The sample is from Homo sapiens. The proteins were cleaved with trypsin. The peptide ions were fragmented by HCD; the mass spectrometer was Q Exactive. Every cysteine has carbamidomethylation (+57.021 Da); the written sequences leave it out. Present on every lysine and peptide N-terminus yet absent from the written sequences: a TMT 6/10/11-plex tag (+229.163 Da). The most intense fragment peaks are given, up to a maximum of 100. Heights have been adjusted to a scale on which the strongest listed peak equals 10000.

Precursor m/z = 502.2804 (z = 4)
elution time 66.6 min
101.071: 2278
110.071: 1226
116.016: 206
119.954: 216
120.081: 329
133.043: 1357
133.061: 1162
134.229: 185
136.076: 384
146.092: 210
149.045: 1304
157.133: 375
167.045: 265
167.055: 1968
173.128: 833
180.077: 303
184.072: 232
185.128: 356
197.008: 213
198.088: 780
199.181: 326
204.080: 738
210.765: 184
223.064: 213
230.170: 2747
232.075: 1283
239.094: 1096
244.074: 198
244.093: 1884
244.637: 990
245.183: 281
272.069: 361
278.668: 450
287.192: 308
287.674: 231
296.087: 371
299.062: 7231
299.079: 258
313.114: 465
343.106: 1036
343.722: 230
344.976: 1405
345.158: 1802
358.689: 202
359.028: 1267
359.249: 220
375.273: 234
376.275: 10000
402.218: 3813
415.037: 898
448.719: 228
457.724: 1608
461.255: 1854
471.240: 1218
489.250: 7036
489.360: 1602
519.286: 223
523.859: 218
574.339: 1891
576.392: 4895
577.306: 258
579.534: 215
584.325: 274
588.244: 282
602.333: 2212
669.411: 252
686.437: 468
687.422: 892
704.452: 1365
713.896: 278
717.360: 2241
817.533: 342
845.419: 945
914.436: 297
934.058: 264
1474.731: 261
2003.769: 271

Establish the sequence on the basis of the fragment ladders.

Precursor m/z 502.2804, charge 4+, neutral mass 2005.092 Da.

The y ions, taken from the C-terminus, build up from water plus a proton (19.018):
y1 376.275: +357.257 = K(+229.16)
y2 489.360: +113.085 = L/I
y3 576.392: +87.032 = S
y4 704.452: +128.060 = Q
y5 817.533: +113.081 = L/I
Difference between MH+ and the last y ion: 1188.57 = a gap that this step does not resolve

The b ladder begins at 1.007 (a proton) and is read from the N-terminus:
b1 287.192: +286.185 = G with the terminal +229.16
b2 402.218: +115.026 = D
b3 489.250: +87.032 = S
b4 602.333: +113.083 = L/I
b5 717.360: +115.027 = D
b6 845.419: +128.059 = Q

Given the precursor mass, the b ion at 845.419 and the y ion at 817.533 break bonds that are 344.16 apart: a gap that this step does not resolve

From these steps alone: GDSLDQ<gap 344.16>LQSLK. Any L could be I.

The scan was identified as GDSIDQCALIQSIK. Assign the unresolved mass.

Gap 344.16 -> C[Carbamidomethyl]AL (344.152)
Its calculated mass is 2005.092 Da, and the precursor gives 2005.092.

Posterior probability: 99%
What each peak is: y1 = 376.275; y2 = 489.360; y2++ = 245.183; y3 = 576.392; y4 = 704.452; y5 = 817.533; b1 = 287.192; b2 = 402.218; b3 = 489.250; b4 = 602.333; b5 = 717.360; b6 = 845.419; y1-NH3 = 359.249; y4-H2O = 686.437; y4-NH3 = 687.422; y4-H2O++ = 343.722; b3-H2O = 471.240; b4-H2O = 584.325; a3 = 461.255; a4 = 574.339; AL-CO internal = 157.133; AL internal = 185.128; CA-CO internal = 204.080; CA internal = 232.075; DQ internal = 244.093; CAL internal = 345.158; imm Q = 101.071; imm C(cam) = 133.043; tag ion = 230.170